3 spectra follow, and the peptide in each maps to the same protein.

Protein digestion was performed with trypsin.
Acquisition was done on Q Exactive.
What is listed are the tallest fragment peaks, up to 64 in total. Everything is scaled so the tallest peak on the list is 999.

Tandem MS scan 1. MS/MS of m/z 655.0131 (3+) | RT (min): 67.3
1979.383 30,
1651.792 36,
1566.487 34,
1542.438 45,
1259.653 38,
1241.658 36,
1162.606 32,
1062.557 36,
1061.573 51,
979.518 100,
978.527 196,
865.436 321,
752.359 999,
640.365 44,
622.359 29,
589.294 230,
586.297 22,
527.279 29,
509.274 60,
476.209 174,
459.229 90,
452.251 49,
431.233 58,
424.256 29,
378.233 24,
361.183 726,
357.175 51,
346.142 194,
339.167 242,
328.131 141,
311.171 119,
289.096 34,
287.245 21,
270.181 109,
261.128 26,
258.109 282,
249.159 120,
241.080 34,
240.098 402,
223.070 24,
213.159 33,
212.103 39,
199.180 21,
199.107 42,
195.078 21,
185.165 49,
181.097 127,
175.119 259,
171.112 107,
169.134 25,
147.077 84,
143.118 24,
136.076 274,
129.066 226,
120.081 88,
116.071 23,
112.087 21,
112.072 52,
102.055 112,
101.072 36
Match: EQVLGLPTM(+15.99)LIYIDGER
Estimated probability: 99%
Fragment ions:
101.072	imm(Q)
102.055	a1
112.087	imm(R-NH3)
136.076	imm(Y)
143.118	LG-CO internal
171.112	LG internal
175.119	y1
181.097	y3(2+)
185.165	VL-CO internal
199.107	PT internal
213.159	VL internal
240.098	b2-H2O
241.080	b2-NH3
258.109	b2
261.128	M(+15.99)L internal
270.181	VLG internal
328.131	PTM(+15.99)-H2O internal
339.167	b3-H2O
346.142	PTM(+15.99) internal
357.175	b3
361.183	y3
452.251	b4-H2O
459.229	LPTM(+15.99) internal
476.209	y4
509.274	b5-H2O
527.279	b5
589.294	y5
622.359	b6-H2O
640.365	b6
752.359	y6
865.436	y7
978.527	y8
1162.606	y10-CH4SO

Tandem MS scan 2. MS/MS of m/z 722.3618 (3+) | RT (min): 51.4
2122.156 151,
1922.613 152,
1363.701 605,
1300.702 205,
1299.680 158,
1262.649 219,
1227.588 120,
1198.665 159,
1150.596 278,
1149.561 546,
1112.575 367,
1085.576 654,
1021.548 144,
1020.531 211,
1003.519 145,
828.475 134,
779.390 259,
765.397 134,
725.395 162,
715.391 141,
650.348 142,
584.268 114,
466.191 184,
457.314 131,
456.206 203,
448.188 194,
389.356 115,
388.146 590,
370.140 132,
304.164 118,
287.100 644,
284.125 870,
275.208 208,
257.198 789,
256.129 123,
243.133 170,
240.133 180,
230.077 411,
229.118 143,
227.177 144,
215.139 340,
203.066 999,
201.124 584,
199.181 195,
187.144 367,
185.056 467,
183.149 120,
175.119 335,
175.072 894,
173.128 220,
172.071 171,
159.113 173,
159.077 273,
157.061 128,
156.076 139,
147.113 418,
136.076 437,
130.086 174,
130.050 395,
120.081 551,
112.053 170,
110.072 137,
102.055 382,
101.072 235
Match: DSVTGNDLTIEQIEEM(+15.99)VKK
Estimated probability: 99%
Fragment ions:
102.055	imm(E)
130.086	y1-NH3
147.113	y1
175.072	a2
185.056	b2-H2O
203.066	b2
275.208	y2
284.125	b3-H2O
388.146	TGND internal
650.348	y5
715.391	y6-CH4SO
779.390	y6
828.475	y7-CH4SO
1003.519	y8-NH3
1020.531	y8
1085.576	y9-CH4SO
1149.561	y9
1198.665	y10-CH4SO
1262.649	y10
1363.701	y11

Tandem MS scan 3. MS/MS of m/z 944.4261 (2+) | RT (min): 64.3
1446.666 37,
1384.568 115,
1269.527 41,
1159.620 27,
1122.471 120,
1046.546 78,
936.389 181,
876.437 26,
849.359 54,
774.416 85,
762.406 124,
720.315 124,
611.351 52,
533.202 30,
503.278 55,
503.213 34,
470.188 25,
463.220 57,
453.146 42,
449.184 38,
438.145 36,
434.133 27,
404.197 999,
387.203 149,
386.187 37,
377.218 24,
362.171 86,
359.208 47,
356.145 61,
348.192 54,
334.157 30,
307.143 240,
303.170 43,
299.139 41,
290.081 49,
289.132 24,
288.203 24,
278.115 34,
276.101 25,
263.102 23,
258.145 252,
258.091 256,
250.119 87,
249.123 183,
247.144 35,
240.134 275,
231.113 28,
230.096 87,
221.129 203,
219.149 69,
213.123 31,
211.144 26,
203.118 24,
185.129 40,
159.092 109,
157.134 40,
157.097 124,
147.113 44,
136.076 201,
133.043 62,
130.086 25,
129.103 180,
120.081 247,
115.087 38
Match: GVTFVDFWSEGC(+57.02)VPC(+57.02)K
Estimated probability: 99%
Fragment ions:
120.081	imm(F)
129.103	a2
130.086	y1-NH3
133.043	imm(C(cam))
147.113	y1
157.097	b2
159.092	imm(W)
219.149	FV-CO internal
221.129	TF-CO internal
230.096	PC(+57.02)-CO internal
231.113	TF-H2O internal
240.134	b3-H2O
247.144	FV internal
249.123	TF internal
258.091	PC(+57.02) internal
258.145	b3
263.102	DF internal
289.132	y2-H2O
307.143	y2
334.157	FW internal
348.192	VTF internal
362.171	FVD internal
386.187	y3-H2O
387.203	b4-H2O
404.197	y3
434.133	SEGC(+57.02) internal
449.184	DFW internal
463.220	TFVD internal
720.315	y6
849.359	y7
936.389	y8
1122.471	y9
1384.568	y11

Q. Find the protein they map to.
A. Thioredoxin (trxA, S5ZZK6, Treponema pedis).

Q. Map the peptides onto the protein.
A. GVTFVDFWSEGCVPCK (18-33), EQVLGLPTMLIYIDGER (67-83), DSVTGNDLTIEQIEEMVKK (85-103).

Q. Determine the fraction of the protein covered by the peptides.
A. Sequence coverage is 50% (52 of 105 residues).